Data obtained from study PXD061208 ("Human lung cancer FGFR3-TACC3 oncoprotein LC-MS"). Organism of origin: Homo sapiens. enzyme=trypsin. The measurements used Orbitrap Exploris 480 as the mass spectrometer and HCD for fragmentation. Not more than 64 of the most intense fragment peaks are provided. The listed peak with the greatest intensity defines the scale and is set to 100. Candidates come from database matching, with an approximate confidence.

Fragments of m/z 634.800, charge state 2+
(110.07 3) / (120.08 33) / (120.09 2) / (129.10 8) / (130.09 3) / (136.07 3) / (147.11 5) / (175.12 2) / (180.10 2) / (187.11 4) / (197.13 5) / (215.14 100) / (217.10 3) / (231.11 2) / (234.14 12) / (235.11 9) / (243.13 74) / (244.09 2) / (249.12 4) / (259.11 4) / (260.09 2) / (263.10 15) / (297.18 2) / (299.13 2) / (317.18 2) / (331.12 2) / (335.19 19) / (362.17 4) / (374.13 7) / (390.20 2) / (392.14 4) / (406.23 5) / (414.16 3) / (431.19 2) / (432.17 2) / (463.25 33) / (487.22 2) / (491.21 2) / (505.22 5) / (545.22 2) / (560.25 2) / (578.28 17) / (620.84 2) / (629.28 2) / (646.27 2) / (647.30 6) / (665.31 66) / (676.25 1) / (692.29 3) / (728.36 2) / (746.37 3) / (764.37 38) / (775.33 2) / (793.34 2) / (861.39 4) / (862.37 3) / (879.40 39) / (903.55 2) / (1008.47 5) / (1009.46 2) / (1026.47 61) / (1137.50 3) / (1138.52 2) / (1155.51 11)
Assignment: LEFDVSDGATSK, 0.99
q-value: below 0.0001 | Protein: Transforming acidic coiled-coil-containing protein 3 (TACC3, Q9Y6A5) | Precursor neutral mass: 1267.585 Da
Fragment assignments: immonium F at 120.08 | y1-H2O at 129.10 | y1-NH3 at 130.09 | y1 at 147.11 | internal VS at 187.11 | a2 at 215.14 | y2 at 234.14 | internal FD-CO at 235.11 | b2 at 243.13 | internal DGA at 244.09 | internal SDG at 260.09 | internal FD at 263.10 | y3-H2O at 317.18 | internal SDGA at 331.12 | y3 at 335.19 | internal FDV at 362.17 | internal EFD-H2O at 374.13 | b3 at 390.20 | internal EFD at 392.14 | y4 at 406.23 | y5 at 463.25 | b4-H2O at 487.22 | internal EFDV at 491.21 | b4 at 505.22 | y6 at 578.28 | y7-H2O at 647.30 | y7 at 665.31 | y8-H2O at 746.37 | y8 at 764.37 | y9-H2O at 861.39 | y9-NH3 at 862.37 | y9 at 879.40 | y10 at 1026.47 | y11-H2O at 1137.50 | y11 at 1155.51